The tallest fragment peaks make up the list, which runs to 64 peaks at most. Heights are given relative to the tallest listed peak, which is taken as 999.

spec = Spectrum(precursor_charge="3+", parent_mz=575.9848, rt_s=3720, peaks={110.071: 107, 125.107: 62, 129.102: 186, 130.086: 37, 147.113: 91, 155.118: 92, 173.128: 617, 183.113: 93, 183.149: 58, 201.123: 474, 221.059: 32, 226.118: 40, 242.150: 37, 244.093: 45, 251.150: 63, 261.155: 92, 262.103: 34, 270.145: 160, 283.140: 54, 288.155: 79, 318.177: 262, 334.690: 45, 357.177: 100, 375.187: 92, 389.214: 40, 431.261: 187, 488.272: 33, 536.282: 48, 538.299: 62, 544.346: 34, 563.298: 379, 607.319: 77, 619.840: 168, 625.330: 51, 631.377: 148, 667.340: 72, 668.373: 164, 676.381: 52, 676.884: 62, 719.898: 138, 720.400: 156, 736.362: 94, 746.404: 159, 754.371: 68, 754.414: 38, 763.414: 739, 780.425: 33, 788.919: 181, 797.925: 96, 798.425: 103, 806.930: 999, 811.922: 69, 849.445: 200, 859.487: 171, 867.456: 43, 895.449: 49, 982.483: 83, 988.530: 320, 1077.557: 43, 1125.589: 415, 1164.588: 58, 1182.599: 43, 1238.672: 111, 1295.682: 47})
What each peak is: y1 +K (147.113), y2 +N (261.155), y3 +G (318.177), y4 +L (431.261), y5 +I (544.346), y6 +S (631.377), y7 +D (746.404), y8 +I (859.487), y9 +E (988.530), y10 +H (1125.589), y10++ (563.298), y11 +I (1238.672), y11++ (619.840), y12++ +I (676.381), y13++ +S (719.898), y14++ +S (763.414), y15++ +S (806.930), b2 +LS (201.123), b3 +S (288.155), b4 +S (375.187), b5 +I (488.272), b8 +IHE (867.456), b11 +IDS (1182.599), b12 +I (1295.682), y1-H2O (129.102), y1-NH3 (130.086), y14-H2O++ (754.414), y15-H2O++ (797.925), b2-H2O (183.113), b3-H2O (270.145), b4-H2O (357.177), b7-H2O (720.400), b8-H2O (849.445), b10-H2O (1077.557), b11-H2O (1164.588), a2 (173.128), int SSS-H2O (244.093), int IH (251.150), int SSS (262.103), imm H (110.071), y12++ iso1 (676.884), y15-H2O++ iso1 (798.425)
Leading candidate: LSSSIIHEIDSILGNK
Certainty: almost certain, 99%
Modifications: none | Calculated monoisotopic mass: 1724.9309 Da | Mass error: +1.0 ppm | Matched intensity: 83% | Cleavages seen: 15 of 15 | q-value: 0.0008 | Protein match: Voltage-gated potassium channel subunit beta-2 (KCNAB2, Q13303) | Position in protein: 343-358 | Measured neutral mass: 1724.933 Da | Stretches of unproven order: none

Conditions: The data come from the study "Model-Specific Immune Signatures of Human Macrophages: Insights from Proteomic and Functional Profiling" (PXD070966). The sample was taken from Homo sapiens. Experimental condition: material: PBMC-derived macrophages; treatment: IFN-gamma; dose: 10 ng/mL; time: 48 h; medium: RPMI-1640 with 5% human serum and M-CSF. The enzyme used for digestion was trypsin. Run on Orbitrap Exploris 480, fragmented with HCD.